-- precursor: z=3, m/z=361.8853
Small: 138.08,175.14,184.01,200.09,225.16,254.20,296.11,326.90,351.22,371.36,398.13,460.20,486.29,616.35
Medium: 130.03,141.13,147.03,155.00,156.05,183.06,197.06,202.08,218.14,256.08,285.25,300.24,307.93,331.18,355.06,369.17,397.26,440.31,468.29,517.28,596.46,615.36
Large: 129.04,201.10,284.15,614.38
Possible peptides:
1. DLIKPGEIAK - confident
Modified residues: none
Chemical formula: C49H86N12O15
Calculated monoisotopic mass: 1082.6336 Da
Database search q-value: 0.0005
Annotation:
  201.10 a2+
  129.04 y1-H2O+
  614.38 y6+
  284.15 b5++
  517.28 y5+
  218.14 y2+
  615.36 y6+ M+1
  331.18 y3+
  147.03 y1+
  200.09 y2-H2O+

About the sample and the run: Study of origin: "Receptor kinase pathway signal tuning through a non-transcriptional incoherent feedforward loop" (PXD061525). Source organism: Arabidopsis thaliana. Sample details: treatment: CLE45 peptide; material: roots; dose: 20 nM; time: 3 h treatment; extract: anti-GFP immunoprecipitate, gel lane 15-250 kDa. Cleavage enzyme: trypsin. Instrument used: Orbitrap Fusion. Fragment masses are of low resolution, good to about 0.5 m/z.